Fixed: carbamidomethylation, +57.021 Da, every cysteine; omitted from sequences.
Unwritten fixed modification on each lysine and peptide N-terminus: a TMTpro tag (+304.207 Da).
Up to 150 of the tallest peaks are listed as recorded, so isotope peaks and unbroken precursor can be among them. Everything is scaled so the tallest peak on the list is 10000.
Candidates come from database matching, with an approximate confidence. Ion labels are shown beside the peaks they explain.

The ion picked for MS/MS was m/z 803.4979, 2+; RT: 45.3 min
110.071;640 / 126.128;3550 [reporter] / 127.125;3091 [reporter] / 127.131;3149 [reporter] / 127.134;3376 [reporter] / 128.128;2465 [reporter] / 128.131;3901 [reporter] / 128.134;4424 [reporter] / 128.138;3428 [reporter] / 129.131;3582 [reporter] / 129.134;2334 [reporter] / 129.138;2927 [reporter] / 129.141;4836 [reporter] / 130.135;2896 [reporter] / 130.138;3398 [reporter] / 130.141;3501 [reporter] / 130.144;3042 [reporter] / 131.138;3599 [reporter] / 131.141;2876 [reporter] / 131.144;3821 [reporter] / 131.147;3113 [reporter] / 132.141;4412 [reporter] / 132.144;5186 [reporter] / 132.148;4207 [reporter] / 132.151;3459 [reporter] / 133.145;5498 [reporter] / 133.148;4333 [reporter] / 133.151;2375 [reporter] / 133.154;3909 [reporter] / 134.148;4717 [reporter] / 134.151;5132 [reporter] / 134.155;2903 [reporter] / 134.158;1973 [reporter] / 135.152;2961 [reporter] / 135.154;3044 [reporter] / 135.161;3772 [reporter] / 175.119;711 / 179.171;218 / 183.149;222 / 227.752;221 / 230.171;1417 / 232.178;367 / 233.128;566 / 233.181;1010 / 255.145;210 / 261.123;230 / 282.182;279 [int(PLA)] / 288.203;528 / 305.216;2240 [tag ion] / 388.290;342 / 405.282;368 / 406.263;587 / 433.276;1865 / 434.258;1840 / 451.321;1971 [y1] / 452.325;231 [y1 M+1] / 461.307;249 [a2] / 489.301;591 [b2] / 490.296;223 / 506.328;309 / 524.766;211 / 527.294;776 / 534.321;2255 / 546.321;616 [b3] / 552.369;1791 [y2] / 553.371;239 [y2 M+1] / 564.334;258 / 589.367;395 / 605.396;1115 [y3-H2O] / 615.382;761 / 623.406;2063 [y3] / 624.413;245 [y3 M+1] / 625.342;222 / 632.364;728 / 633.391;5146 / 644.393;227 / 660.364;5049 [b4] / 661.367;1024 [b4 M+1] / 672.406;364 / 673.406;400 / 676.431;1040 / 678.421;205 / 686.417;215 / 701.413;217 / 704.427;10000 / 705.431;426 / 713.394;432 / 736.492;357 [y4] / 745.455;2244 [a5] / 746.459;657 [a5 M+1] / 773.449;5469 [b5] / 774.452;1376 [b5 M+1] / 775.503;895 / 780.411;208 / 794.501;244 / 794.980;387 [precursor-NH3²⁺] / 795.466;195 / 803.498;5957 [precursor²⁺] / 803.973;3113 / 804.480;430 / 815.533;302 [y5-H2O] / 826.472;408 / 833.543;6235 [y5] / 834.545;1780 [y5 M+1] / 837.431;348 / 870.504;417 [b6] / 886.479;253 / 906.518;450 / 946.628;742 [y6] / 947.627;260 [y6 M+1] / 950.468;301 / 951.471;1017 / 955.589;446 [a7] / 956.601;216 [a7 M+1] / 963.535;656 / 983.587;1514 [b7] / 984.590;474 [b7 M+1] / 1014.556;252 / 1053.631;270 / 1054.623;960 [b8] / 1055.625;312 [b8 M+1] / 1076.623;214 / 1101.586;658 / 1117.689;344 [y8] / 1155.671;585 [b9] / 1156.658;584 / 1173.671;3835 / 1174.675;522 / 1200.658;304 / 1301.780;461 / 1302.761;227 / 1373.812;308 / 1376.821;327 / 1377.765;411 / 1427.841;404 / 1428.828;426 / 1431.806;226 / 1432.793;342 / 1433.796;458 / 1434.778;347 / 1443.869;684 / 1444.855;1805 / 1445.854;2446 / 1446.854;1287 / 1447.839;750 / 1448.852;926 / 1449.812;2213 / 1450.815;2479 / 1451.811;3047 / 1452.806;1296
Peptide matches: {"PSGNLPLATK": 0.99}
Mods: only the fixed ones; Matched intensity: 71%; Bonds covered: 8 of 9; Neutral mass: 1604.981 Da

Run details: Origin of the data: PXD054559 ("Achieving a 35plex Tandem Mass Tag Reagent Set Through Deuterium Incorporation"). Species of origin: Homo sapiens. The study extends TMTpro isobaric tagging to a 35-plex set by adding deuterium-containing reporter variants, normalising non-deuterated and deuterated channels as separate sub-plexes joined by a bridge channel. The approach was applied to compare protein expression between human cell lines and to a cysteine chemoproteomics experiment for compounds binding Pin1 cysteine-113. Sample details: material: cells. Digestion: trypsin. Spectra were acquired by HCD fragmentation.